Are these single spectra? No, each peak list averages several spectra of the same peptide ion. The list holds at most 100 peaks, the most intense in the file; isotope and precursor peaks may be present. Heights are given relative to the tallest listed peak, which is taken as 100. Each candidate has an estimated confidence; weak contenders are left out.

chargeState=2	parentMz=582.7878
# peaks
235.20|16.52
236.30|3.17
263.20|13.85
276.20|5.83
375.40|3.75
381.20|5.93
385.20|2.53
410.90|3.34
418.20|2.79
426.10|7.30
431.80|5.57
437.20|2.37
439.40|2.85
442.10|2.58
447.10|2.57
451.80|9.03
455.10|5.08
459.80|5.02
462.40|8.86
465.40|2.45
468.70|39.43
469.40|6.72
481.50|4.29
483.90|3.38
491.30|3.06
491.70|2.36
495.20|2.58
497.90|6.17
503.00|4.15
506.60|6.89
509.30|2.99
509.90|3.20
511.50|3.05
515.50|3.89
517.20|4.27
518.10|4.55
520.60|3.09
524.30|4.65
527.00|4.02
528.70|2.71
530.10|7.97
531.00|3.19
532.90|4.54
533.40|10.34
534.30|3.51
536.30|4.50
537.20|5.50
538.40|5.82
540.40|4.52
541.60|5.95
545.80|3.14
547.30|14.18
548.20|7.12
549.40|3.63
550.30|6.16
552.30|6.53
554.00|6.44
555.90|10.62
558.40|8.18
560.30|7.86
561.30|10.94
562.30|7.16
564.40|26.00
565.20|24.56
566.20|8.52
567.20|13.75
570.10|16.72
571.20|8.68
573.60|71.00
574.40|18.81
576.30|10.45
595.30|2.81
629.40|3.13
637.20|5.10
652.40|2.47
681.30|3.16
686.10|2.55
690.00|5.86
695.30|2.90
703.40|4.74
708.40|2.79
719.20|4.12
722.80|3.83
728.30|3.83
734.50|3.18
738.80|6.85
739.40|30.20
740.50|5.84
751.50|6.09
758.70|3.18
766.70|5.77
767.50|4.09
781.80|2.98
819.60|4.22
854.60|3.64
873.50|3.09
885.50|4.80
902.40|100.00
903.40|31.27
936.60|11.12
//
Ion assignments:
| m/z | ion |
|---|---|
| 276.20 | y2 +TR |
| 462.40 | y4 +SV |
| 576.30 | y5 +N |
| 739.40 | y6 +Y |
| 902.40 | y7 +Y |
| 451.80 | y7²⁺ |
| 533.40 | y8²⁺ +Y |
| 263.20 | b2 +VY |
| 703.40 | b5 +YYN |
| 558.40 | y5-H2O |
| 235.20 | a2 |
| 561.30 | a4 |
| 573.60 | prec-H2O²⁺ |
| 740.50 | y6 M+1 |
| 903.40 | y7 M+1 |
Possible peptides:
#1 VYYYNSVTR - 99%
Share of listed intensity explained: 40%
Backbone bonds with an ion: 6 of 8
Residues whose order the peaks leave open: S6-V7, T8-R9

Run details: The sample material stems from Schizosaccharomyces pombe. Fragmentation technique: CID. MS2 resolution: low (0.5 m/z tolerance).